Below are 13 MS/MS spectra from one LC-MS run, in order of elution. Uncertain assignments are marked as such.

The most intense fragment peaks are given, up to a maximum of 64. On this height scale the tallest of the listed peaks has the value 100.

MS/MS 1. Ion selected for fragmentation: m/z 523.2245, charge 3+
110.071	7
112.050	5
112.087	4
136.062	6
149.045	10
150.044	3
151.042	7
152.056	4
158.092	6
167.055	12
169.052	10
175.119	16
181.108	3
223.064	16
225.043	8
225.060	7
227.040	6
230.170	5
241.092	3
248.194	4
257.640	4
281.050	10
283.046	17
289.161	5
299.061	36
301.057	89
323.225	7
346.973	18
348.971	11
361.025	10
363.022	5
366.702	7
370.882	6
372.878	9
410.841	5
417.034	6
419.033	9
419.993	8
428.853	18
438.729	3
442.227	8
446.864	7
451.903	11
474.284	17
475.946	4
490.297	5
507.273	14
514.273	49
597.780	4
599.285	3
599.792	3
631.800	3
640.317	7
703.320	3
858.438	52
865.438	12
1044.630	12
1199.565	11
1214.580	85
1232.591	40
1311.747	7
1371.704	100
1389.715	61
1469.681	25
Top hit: [TMTpro]-SDS[Phospho]RGS[Phospho]PQGGR
Confidence in the match: fair, 70%
Competing matches: [TMTpro]-S[Phospho]DSRGS[Phospho]PQGGR - speculative, 20%
Localization is not certain.
Protein match: F-actin-uncapping protein LRRC16A (Carmil1, Q6EDY6)
Observed mass: 1566.652 Da
Peak annotations under the best match: 175.119 (y1) | 289.161 (y3) | 514.273 (y5) | 257.640 (y5++) | 507.273 (b2) | 158.092 (y1-NH3) | 640.317 (y7-H3PO4) | 366.702 (b4-H3PO4++) | 112.087 (immonium R-NH3)

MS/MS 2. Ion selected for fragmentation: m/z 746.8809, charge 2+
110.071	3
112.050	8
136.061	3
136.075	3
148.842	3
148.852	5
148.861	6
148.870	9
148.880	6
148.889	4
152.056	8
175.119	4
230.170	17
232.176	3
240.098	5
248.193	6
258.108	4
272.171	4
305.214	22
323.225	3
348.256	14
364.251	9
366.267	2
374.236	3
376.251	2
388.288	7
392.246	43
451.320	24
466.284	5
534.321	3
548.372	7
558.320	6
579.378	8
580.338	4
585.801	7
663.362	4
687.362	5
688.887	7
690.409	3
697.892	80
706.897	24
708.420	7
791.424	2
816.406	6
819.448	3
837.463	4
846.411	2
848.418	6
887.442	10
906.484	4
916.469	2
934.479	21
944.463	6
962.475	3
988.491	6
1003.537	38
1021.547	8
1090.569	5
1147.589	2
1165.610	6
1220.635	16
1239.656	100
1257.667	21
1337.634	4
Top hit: [TMTpro]-SPS[Phospho]EEQK[TMTpro]
Confidence in the match: good, 95%
Competing matches: none close
Modifications: a TMTpro tag on the N-terminus, phosphorylation on S3 and a TMTpro tag on K7
Molecular formula: C48[13C]14H104N11[15N]4O24P
Bond coverage: 5 of 6
Protein match: Corepressor interacting with RBPJ 1 (Cir1, Q9DA19)
Observed mass: 1491.747 Da
Residues whose order the peaks leave open: P2-S3
Peak annotations: 451.320 (y1) | 579.378 (y2) | 708.420 (y3) | 837.463 (y4) | 392.246 (b1) | 690.409 (y3-H2O) | 819.448 (y4-H2O) | 906.484 (y5-H3PO4) | 1003.537 (y6-H3PO4) | 558.320 (b3-H3PO4) | 687.362 (b4-H3PO4) | 816.406 (b5-H3PO4) | 944.463 (b6-H3PO4) | 364.251 (a1) | 697.892 (prec-H3PO4++) | 305.214 (tag ion)

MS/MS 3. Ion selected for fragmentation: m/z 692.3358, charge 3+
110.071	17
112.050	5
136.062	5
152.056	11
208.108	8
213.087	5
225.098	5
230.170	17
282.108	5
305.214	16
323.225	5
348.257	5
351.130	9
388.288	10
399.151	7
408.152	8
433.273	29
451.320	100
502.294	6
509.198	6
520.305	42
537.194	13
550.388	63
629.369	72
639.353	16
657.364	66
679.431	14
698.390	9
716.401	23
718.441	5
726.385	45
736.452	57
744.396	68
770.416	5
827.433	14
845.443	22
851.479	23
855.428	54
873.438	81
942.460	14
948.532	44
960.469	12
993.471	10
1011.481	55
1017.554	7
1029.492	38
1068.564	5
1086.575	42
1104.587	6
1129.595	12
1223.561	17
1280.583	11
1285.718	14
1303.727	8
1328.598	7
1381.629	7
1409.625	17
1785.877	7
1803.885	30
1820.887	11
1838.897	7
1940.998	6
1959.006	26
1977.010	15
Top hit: [TMTpro]-QSHSESS[Phospho]PDGEVK[TMTpro]
Confidence in the match: firm, 98%
Competing matches: none close
Modifications: a TMTpro tag on the N-terminus, phosphorylation on S7 and a TMTpro tag on K13
Molecular formula: C71[13C]14H138N19[15N]4O34P
Bond coverage: 12 of 12
Protein match: Serine/arginine repetitive matrix protein 2 (Srrm2, Q8BTI8)
Observed mass: 2073.986 Da
Residues whose order the peaks leave open: none
Peak annotations: 451.320 (y1) | 550.388 (y2) | 679.431 (y3) | 736.452 (y4) | 851.479 (y5) | 948.532 (y6) | 433.273 (b1) | 520.305 (b2) | 657.364 (b3) | 744.396 (b4) | 873.438 (b5) | 960.469 (b6) | 718.441 (y4-H2O) | 1017.554 (y7-H3PO4) | 1104.587 (y8-H3PO4) | 502.294 (b2-H2O) | 639.353 (b3-H2O) | 726.385 (b4-H2O) | 855.428 (b5-H2O) | 942.460 (b6-H2O) | 1029.492 (b7-H3PO4) | 629.369 (a3) | 716.401 (a4) | 845.443 (a5) | 213.087 (internal-PD) | 225.098 (internal-SH) | 399.151 (internal-PDGE) | 110.071 (immonium H) | 305.214 (tag ion)

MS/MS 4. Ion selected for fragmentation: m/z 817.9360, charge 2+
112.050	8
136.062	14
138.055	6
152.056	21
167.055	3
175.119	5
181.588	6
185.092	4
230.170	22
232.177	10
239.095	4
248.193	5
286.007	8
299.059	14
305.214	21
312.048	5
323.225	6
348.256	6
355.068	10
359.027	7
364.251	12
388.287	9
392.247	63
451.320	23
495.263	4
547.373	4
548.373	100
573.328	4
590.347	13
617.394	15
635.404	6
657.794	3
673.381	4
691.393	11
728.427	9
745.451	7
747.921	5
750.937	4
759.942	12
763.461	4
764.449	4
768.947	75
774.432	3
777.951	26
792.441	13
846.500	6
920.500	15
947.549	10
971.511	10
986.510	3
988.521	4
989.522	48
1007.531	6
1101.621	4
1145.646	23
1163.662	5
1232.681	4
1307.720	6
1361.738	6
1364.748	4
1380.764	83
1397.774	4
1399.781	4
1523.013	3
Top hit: [TMTpro]-SPTTTQS[Phospho]PK[TMTpro]
Confidence in the match: firm, 99%
Competing matches: none close
Modifications: a TMTpro tag on the N-terminus, phosphorylation on S7 and a TMTpro tag on K9
Molecular formula: C55[13C]14H118N13[15N]4O25P
Bond coverage: 7 of 8
Protein match: E3 ubiquitin-protein ligase TRIP12 (Trip12, G5E870)
Observed mass: 1633.857 Da
Residues whose order the peaks leave open: P2-T3
Peak annotations: 451.320 (y1) | 548.373 (y2) | 392.247 (b1) | 590.347 (b3) | 691.393 (b4) | 792.441 (b5) | 920.500 (b6) | 617.394 (y3-H3PO4) | 745.451 (y4-H3PO4) | 846.500 (y5-H3PO4) | 947.549 (y6-H3PO4) | 1145.646 (y8-H3PO4) | 573.328 (y8-H3PO4++) | 673.381 (b4-H2O) | 774.432 (b5-H2O) | 989.522 (b7-H3PO4) | 364.251 (a1) | 764.449 (a5) | 768.947 (prec-H3PO4++) | 305.214 (tag ion)

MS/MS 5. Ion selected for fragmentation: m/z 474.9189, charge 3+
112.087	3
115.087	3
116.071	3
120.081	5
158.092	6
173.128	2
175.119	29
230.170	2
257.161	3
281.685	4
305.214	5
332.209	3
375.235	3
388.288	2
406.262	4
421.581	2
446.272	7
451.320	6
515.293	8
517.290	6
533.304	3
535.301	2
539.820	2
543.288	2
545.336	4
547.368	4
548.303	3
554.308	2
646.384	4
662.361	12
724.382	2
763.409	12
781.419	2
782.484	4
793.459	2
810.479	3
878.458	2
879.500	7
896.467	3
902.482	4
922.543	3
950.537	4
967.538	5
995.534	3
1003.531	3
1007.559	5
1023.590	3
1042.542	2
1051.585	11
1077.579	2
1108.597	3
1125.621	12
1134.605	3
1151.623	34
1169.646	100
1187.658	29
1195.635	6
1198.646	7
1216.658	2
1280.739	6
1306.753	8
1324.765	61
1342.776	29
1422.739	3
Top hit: [TMTpro]-TRTFS[Phospho]ATVR
Confidence in the match: firm, 99%
Competing matches: none close
Modifications: a TMTpro tag on the N-terminus and phosphorylation on S5
Molecular formula: C52[13C]7H101N16[15N]2O20P
Bond coverage: 7 of 8
Protein match: Calcium-regulated heat stable protein 1 (Carhsp1, Q9CR86)
Observed mass: 1421.735 Da
Residues whose order the peaks leave open: T7-V8
Peak annotations: 175.119 (y1) | 375.235 (y3) | 446.272 (y4) | 406.262 (b1) | 281.685 (b2++) | 332.209 (b3++) | 810.479 (b4) | 158.092 (y1-NH3) | 257.161 (y2-NH3) | 515.293 (y5-H3PO4) | 662.361 (y6-H3PO4) | 763.409 (y7-H3PO4) | 545.336 (b2-NH3) | 646.384 (b3-NH3) | 793.459 (b4-NH3) | 879.500 (b5-H3PO4) | 950.537 (b6-H3PO4) | 1051.585 (b7-H3PO4) | 782.484 (a4) | 1422.739 (prec) | 112.087 (immonium R-NH3) | 120.081 (immonium F) | 305.214 (tag ion)

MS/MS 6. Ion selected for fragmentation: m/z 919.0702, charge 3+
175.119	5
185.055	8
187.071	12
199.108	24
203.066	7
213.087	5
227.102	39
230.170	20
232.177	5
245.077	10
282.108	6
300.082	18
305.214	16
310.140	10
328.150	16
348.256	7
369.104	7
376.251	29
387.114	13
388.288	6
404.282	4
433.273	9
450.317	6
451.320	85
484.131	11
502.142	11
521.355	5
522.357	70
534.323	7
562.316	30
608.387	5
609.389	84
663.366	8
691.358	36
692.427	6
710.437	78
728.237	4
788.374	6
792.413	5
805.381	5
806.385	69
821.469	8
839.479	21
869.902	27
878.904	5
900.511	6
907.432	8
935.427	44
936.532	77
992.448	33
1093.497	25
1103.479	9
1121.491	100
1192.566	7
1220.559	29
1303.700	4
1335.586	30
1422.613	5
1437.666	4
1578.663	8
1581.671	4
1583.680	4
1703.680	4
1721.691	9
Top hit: [TMTpro]-AGEEDEGEVDSDS[Phospho]DPETSAK[TMTpro]
Confidence in the match: good, 85%
Competing matches: [TMTpro]-AGEEDEGEVDS[Phospho]DSDPETSAK[TMTpro] - speculative, 15%
Localization is not certain.
Modifications: a TMTpro tag on the N-terminus, phosphorylation on S13 and a TMTpro tag on K20
Molecular formula: C96[13C]14H174N23[15N]4O52P
Bond coverage: 17 of 19
Protein match: Neuroblastoma amplified sequence (Nbas, E9Q411)
Observed mass: 2754.189 Da
Residues whose order the peaks leave open: D12-D14
Peak annotations under the best match: 451.320 (y1) | 522.357 (y2) | 609.389 (y3) | 710.437 (y4) | 839.479 (y5) | 936.532 (y6) | 376.251 (b1) | 433.273 (b2) | 562.316 (b3) | 691.358 (b4) | 806.385 (b5) | 935.427 (b6) | 992.448 (b7) | 1121.491 (b8) | 1220.559 (b9) | 1335.586 (b10) | 1422.613 (b11) | 692.427 (y4-H2O) | 821.469 (y5-H2O) | 1437.666 (y11-H3PO4) | 788.374 (b5-H2O) | 1103.479 (b8-H2O) | 1721.691 (b14-H3PO4) | 348.256 (a1) | 534.323 (a3) | 663.366 (a4) | 907.432 (a6) | 1093.497 (a8) | 1192.566 (a9) | 185.055 (internal-DS-H2O) | 187.071 (internal-GE) | 199.108 (internal-PE-CO) | 203.066 (internal-DS) | 213.087 (internal-DP) | 227.102 (internal-PE) | 245.077 (internal-ED) | 310.140 (internal-PET-H2O) | 328.150 (internal-PET) | 305.214 (tag ion)

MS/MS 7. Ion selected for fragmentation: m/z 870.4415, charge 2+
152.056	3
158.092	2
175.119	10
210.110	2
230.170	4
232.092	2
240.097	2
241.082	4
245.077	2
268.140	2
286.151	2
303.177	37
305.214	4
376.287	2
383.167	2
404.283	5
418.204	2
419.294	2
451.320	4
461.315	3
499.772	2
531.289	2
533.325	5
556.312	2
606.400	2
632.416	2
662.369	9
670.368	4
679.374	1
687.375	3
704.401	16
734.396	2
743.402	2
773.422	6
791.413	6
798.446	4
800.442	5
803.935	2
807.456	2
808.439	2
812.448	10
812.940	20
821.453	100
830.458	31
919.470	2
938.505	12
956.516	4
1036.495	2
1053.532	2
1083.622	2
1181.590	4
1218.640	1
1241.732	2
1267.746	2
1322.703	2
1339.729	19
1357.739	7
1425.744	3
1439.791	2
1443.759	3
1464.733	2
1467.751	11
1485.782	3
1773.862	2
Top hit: [TMTpro]-RQDS[Phospho]AGPILDGAR
Confidence in the match: firm, 99%
Competing matches: none close
Modifications: a TMTpro tag on the N-terminus and phosphorylation on S4
Molecular formula: C63[13C]7H120N21[15N]2O26P
Bond coverage: 7 of 12
Protein match: Cingulin-like protein 1 (Cgnl1, Q6AW69)
Observed mass: 1738.868 Da
Residues whose order the peaks leave open: Q2-D3, S4-A5, G6-I8, G11-A12
Peak annotations: 175.119 (y1) | 303.177 (y3) | 418.204 (y4) | 531.289 (y5) | 798.446 (y8) | 461.315 (b1) | 704.401 (b3) | 158.092 (y1-NH3) | 286.151 (y3-NH3) | 938.505 (y10-H3PO4) | 1053.532 (y11-H3PO4) | 1181.590 (y12-H3PO4) | 687.375 (b3-NH3) | 773.422 (b4-H3PO4) | 499.772 (b7-H3PO4++) | 556.312 (b8-H3PO4++) | 1339.729 (b10-H3PO4) | 670.368 (b10-H3PO4++) | 734.396 (b12-H3PO4++) | 821.453 (prec-H3PO4++) | 305.214 (tag ion)

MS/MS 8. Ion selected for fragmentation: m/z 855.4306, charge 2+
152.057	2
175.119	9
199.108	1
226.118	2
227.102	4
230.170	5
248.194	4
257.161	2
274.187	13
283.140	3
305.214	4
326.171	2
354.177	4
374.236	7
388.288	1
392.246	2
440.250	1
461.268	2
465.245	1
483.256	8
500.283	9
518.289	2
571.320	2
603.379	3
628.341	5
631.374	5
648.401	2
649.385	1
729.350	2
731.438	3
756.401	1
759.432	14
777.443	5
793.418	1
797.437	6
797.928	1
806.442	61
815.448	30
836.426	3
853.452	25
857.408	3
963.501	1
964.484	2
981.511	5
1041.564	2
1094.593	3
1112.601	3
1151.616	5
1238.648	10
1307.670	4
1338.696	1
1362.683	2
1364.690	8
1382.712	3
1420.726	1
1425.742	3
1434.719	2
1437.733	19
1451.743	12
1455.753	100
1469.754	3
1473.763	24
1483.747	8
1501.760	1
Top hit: [TMTpro]-S[Phospho]SGLQPQGAPEVR
Confidence in the match: good, 85%
Competing matches: [TMTpro]-SS[Phospho]GLQPQGAPEVR - speculative, 10%
Localization is not certain.
Modifications: a TMTpro tag on the N-terminus and phosphorylation on S1
Molecular formula: C63[13C]7H118N19[15N]2O26P
Bond coverage: 11 of 12
Protein match: Kinesin family member 13B (Kif13b, A0A286YCV9)
Observed mass: 1708.847 Da
Residues whose order the peaks leave open: P10-E11
Peak annotations under the best match: 175.119 (y1) | 274.187 (y2) | 500.283 (y4) | 571.320 (y5) | 628.341 (y6) | 756.401 (y7) | 853.452 (y8) | 981.511 (y9) | 1094.593 (y10) | 1151.616 (y11) | 1238.648 (y12) | 729.350 (b4) | 857.408 (b5) | 257.161 (y2-NH3) | 483.256 (y4-NH3) | 836.426 (y8-NH3) | 963.501 (y9-H2O) | 964.484 (y9-NH3) | 461.268 (b2-H3PO4) | 518.289 (b3-H3PO4) | 631.374 (b4-H3PO4) | 759.432 (b5-H3PO4) | 1041.564 (b8-H3PO4) | 1112.601 (b9-H3PO4) | 1338.696 (b11-H3PO4) | 806.442 (prec-H3PO4++) | 199.108 (internal-PE-CO) | 226.118 (internal-QP) | 227.102 (internal-PE) | 283.140 (internal-PQG) | 326.171 (internal-PEV) | 354.177 (internal-QPQ) | 305.214 (tag ion)

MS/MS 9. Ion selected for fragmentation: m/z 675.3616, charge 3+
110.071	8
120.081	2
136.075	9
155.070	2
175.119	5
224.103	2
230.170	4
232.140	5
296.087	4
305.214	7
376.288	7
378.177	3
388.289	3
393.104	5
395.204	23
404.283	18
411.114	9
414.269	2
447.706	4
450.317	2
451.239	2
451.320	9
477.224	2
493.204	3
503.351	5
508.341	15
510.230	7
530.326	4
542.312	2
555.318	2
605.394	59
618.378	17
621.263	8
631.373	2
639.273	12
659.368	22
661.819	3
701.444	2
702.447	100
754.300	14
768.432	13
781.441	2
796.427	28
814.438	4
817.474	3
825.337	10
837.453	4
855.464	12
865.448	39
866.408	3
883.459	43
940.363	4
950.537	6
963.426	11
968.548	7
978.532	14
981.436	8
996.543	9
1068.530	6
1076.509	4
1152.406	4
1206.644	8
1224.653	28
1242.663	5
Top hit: [TMTpro]-VGS[Phospho]EHSLLDPPGK[TMTpro]
Confidence in the match: firm, 99%
Competing matches: none close
Modifications: a TMTpro tag on the N-terminus, phosphorylation on S3 and a TMTpro tag on K13
Molecular formula: C74[13C]14H145N18[15N]4O29P
Bond coverage: 8 of 12
Protein match: Erbin (Erbin, Q80TH2)
Observed mass: 2023.063 Da
Residues whose order the peaks leave open: G2-H5
Peak annotations: 451.320 (y1) | 508.341 (y2) | 605.394 (y3) | 702.447 (y4) | 817.474 (y5) | 404.283 (b1) | 447.706 (b5++) | 981.436 (b6) | 661.819 (b9++) | 530.326 (b3-H3PO4) | 659.368 (b4-H3PO4) | 796.427 (b5-H3PO4) | 883.459 (b6-H3PO4) | 963.426 (b6-H2O) | 996.543 (b7-H3PO4) | 1076.509 (b7-H2O) | 555.318 (b8-H3PO4++) | 1224.653 (b9-H3PO4) | 376.288 (a1) | 110.071 (immonium H) | 305.214 (tag ion)

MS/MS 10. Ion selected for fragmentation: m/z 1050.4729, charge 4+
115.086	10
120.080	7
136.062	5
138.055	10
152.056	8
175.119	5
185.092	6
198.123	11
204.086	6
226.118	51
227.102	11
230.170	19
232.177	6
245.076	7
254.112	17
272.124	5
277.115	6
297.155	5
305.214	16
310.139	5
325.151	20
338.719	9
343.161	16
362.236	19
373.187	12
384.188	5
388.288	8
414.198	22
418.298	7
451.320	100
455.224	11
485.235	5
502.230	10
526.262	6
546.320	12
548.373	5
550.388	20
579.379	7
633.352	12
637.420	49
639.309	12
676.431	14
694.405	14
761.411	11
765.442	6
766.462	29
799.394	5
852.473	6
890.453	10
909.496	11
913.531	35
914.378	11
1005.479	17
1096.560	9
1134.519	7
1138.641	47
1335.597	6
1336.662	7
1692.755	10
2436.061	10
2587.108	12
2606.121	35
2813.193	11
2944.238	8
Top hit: [TMTpro]-GPSSQEDESGGLEDSPDRGAC[Carbamidomethyl]ST[Phospho]PEMPQFESVK[TMTpro]
Confidence in the match: tentative, 50%
Competing matches: [TMTpro]-GPSSQEDESGGLEDS[Phospho]PDRGAC[Carbamidomethyl]STPEMPQFESVK[TMTpro] - speculative, 30%; [TMTpro]-GPSSQEDESGGLEDSPDRGAC[Carbamidomethyl]S[Phospho]TPEMPQFESVK[TMTpro] - speculative, 20%
Localization is not certain.
Protein match: Band 4.1-like protein 1 (Epb41l1, Q9Z2H5)
Observed mass: 4197.862 Da
Peak annotations under the best match: 451.320 (y1) | 550.388 (y2) | 637.420 (y3) | 766.462 (y4) | 913.531 (y5) | 1138.641 (y7) | 362.236 (b1) | 546.320 (b3) | 633.352 (b4) | 761.411 (b5) | 890.453 (b6) | 1005.479 (b7) | 1134.519 (b8) | 1335.597 (b11) | 1692.755 (b14) | 2436.061 (b21) | 2606.121 (b23-H3PO4) | 185.092 (internal-PS) | 198.123 (internal-PQ-CO) | 226.118 (internal-PQ) | 227.102 (internal-PE) | 245.076 (internal-ED) | 254.112 (internal-PSS-H2O) | 272.124 (internal-PSS) | 373.187 (internal-PQF) | 502.230 (internal-PQFE) | 120.080 (immonium F) | 305.214 (tag ion)

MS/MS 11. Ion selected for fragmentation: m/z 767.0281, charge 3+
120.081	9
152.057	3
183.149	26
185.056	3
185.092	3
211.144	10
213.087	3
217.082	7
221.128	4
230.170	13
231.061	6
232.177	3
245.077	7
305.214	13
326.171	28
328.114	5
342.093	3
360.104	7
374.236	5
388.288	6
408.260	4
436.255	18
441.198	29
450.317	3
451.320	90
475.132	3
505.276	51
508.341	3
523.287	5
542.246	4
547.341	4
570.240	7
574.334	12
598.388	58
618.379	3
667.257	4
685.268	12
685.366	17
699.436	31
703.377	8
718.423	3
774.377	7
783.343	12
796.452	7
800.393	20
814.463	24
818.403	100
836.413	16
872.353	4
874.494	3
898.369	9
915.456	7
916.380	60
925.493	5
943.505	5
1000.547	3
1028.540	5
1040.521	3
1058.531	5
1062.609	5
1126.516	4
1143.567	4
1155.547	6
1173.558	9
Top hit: [TMTpro]-MS[Phospho]PTDPLDDEDTFK[TMTpro]
Confidence in the match: good, 95%
Competing matches: none close
Modifications: a TMTpro tag on the N-terminus, phosphorylation on S2 and a TMTpro tag on K14
Molecular formula: C84[13C]14H154N17[15N]4O37PS
Bond coverage: 10 of 13
Protein match: Double-strand break repair protein MRE11 (Mre11, Q61216)
Observed mass: 2298.062 Da
Residues whose order the peaks leave open: S2-P3, T4-D5, P6-L7
Peak annotations: 451.320 (y1) | 598.388 (y2) | 699.436 (y3) | 814.463 (y4) | 943.505 (y5) | 1058.531 (y6) | 1173.558 (y7) | 800.393 (y11++) | 436.255 (b1) | 916.380 (b5) | 1126.516 (b7) | 796.452 (y4-H2O) | 925.493 (y5-H2O) | 1040.521 (y6-H2O) | 1155.547 (y7-H2O) | 505.276 (b2-H3PO4) | 703.377 (b4-H3PO4) | 783.343 (b4-H2O) | 818.403 (b5-H3PO4) | 898.369 (b5-H2O) | 915.456 (b6-H3PO4) | 1028.540 (b7-H3PO4) | 1143.567 (b8-H3PO4) | 408.260 (a1) | 183.149 (internal-PL-CO) | 185.092 (internal-DP-CO) | 211.144 (internal-PL) | 213.087 (internal-DP) | 217.082 (internal-TD) | 231.061 (internal-DD) | 245.077 (internal-DE) | 326.171 (internal-DPL) | 342.093 (internal-DDE-H2O) | 360.104 (internal-DDE) | 441.198 (internal-DPLD) | 475.132 (internal-DDED) | 570.240 (internal-PLDDE) | 685.268 (internal-PLDDED) | 120.081 (immonium F) | 305.214 (tag ion)

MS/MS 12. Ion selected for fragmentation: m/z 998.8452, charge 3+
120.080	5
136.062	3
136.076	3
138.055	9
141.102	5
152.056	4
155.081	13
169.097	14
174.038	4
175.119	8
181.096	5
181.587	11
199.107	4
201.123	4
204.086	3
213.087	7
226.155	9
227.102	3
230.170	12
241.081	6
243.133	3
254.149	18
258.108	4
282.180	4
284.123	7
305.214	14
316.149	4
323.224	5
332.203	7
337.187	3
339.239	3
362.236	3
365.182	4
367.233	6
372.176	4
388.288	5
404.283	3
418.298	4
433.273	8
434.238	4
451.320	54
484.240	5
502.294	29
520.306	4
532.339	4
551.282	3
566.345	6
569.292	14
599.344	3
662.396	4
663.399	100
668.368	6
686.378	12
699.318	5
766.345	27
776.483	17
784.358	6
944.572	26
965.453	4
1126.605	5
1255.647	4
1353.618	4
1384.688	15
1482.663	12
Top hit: [TMTpro]-QS[Phospho]PSPTLEEEPGVLSDPALPDK[TMTpro]
Confidence in the match: fair, 70%
Competing matches: [TMTpro]-QSPS[Phospho]PTLEEEPGVLSDPALPDK[TMTpro] - speculative, 30%
Localization is not certain.
Protein match: 3',5'-cyclic-AMP phosphodiesterase 4A (Pde4a, O89084)
Observed mass: 2993.514 Da
Peak annotations under the best match: 451.320 (y1) | 566.345 (y2) | 663.399 (y3) | 332.203 (y3++) | 776.483 (y4) | 944.572 (y6) | 433.273 (b1) | 784.358 (b4) | 1353.618 (b9) | 1482.663 (b10) | 502.294 (b2-H3PO4) | 599.344 (b3-H3PO4) | 686.378 (b4-H3PO4) | 766.345 (b4-H2O) | 1126.605 (b8-H3PO4) | 1255.647 (b9-H3PO4) | 1384.688 (b10-H3PO4) | 141.102 (internal-PA-CO) | 155.081 (internal-PG) | 169.097 (internal-PA) | 181.096 (internal-PT-H2O) | 199.107 (internal-PT) | 201.123 (internal-LS) | 213.087 (internal-DP) | 227.102 (internal-EP) | 243.133 (internal-LE) | 254.149 (internal-PGV) | 282.180 (internal-PAL) | 284.123 (internal-EPG) | 316.149 (internal-LSD) | 367.233 (internal-PGVL) | 372.176 (internal-LEE) | 569.292 (internal-PGVLSD) | 699.318 (internal-PTLEEE) | 305.214 (tag ion)

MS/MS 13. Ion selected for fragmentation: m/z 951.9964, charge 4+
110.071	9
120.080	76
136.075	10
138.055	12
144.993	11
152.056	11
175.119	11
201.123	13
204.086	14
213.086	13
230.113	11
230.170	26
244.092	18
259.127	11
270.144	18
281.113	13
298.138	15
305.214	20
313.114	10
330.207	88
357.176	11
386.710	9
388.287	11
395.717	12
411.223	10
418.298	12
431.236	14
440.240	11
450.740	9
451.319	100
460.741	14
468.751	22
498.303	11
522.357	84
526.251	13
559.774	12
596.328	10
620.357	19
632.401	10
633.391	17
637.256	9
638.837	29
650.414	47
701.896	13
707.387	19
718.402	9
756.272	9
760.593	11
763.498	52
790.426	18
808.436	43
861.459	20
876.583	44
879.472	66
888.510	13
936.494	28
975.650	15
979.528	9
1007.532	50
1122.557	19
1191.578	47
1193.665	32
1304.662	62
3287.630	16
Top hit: [TMTpro]-LSDSTAGADS[Phospho]LLDISSEADQQDLLVLLQAK[TMTpro]
Confidence in the match: fair, 75%
Competing matches: [TMTpro]-LSDSTAGADSLLDIS[Phospho]SEADQQDLLVLLQAK[TMTpro] - speculative, 15%; [TMTpro]-LSDSTAGADSLLDISS[Phospho]EADQQDLLVLLQAK[TMTpro] - speculative, 10%
Localization is not certain.
Protein match: Ankycorbin (Rai14, Q9EP71)
Observed mass: 3803.956 Da
Peak annotations under the best match: 451.319 (y1) | 522.357 (y2) | 650.414 (y3) | 763.498 (y4) | 876.583 (y5) | 975.650 (y6) | 418.298 (b1) | 620.357 (b3) | 707.387 (b4) | 808.436 (b5) | 879.472 (b6) | 936.494 (b7) | 1007.532 (b8) | 1122.557 (b9) | 632.401 (y3-H2O) | 633.391 (y3-NH3) | 790.426 (b5-H2O) | 861.459 (b6-H2O) | 1191.578 (b10-H3PO4) | 1304.662 (b11-H3PO4) | 201.123 (internal-IS) | 230.113 (internal-TAG) | 244.092 (internal-DQ) | 357.176 (internal-QDL) | 305.214 (tag ion)

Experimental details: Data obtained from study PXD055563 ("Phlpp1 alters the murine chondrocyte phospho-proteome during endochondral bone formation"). This sample is of Mus musculus origin. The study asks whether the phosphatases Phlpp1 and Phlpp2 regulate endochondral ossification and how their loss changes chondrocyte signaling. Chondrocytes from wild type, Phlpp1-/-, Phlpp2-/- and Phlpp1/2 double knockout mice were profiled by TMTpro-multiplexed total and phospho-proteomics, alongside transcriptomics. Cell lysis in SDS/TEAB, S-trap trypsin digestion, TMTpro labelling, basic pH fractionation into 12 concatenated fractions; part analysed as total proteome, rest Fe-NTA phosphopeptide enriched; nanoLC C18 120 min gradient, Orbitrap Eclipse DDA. Protein cleavage by trypsin.